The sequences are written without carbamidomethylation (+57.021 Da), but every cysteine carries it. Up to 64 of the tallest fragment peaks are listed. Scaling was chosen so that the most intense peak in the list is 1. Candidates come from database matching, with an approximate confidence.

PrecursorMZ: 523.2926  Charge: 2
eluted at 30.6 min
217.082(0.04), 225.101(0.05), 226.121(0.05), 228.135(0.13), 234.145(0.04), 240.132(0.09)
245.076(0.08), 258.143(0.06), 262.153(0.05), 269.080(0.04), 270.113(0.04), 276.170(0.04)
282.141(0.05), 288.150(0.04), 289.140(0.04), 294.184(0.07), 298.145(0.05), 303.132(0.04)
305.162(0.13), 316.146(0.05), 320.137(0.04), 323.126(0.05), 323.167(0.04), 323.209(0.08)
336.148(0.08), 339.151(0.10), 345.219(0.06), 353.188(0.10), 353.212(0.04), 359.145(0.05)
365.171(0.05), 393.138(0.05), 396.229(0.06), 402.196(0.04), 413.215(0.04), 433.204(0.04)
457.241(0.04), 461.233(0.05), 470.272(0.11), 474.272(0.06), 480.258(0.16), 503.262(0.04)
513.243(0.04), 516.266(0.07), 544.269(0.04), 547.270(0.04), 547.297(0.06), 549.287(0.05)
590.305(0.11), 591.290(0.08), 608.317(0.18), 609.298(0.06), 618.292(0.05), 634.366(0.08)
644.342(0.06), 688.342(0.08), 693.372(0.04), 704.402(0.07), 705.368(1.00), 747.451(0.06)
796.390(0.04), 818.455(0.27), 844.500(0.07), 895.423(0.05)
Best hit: QVLPQGTFR
Match confidence: high, 99%
Precursor error: -0.9 ppm; Explained intensity: 46%; Backbone bonds with an ion: 4 of 8; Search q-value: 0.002; Measured neutral mass: 1044.571 Da; Order not fixed by the main ion series: Q1-V2, G6-R9
Peak identities:
217.082(0.04) none, 225.101(0.05) none, 226.121(0.05) int(PQ), 228.135(0.13) b2, 234.145(0.04) none, 240.132(0.09) none
245.076(0.08) none, 258.143(0.06) none, 262.153(0.05) none, 269.080(0.04) none, 270.113(0.04) none, 276.170(0.04) none
282.141(0.05) none, 288.150(0.04) none, 289.140(0.04) none, 294.184(0.07) none, 298.145(0.05) none, 303.132(0.04) none
305.162(0.13) y2-NH3, 316.146(0.05) none, 320.137(0.04) none, 323.126(0.05) none, 323.167(0.04) none, 323.209(0.08) b3-H2O
336.148(0.08) none, 339.151(0.10) none, 345.219(0.06) none, 353.188(0.10) y6^2+, 353.212(0.04) none, 359.145(0.05) none
365.171(0.05) none, 393.138(0.05) none, 396.229(0.06) none, 402.196(0.04) none, 413.215(0.04) none, 433.204(0.04) none
457.241(0.04) none, 461.233(0.05) none, 470.272(0.11) none, 474.272(0.06) none, 480.258(0.16) y4, 503.262(0.04) none
513.243(0.04) none, 516.266(0.07) none, 544.269(0.04) none, 547.270(0.04) none, 547.297(0.06) none, 549.287(0.05) none
590.305(0.11) y5-H2O, 591.290(0.08) y5-NH3, 608.317(0.18) y5, 609.298(0.06) none, 618.292(0.05) none, 634.366(0.08) none
644.342(0.06) none, 688.342(0.08) y6-NH3, 693.372(0.04) none, 704.402(0.07) none, 705.368(1.00) y6, 747.451(0.06) none
796.390(0.04) none, 818.455(0.27) y7, 844.500(0.07) none, 895.423(0.05) none

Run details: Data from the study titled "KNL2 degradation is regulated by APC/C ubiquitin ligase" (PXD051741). The sample comes from Arabidopsis thaliana. Recorded for this sample: extract: IgG bead affinity purification, in-gel tryptic digest. Cleavage enzyme: trypsin. Mass spectrometer: maXis.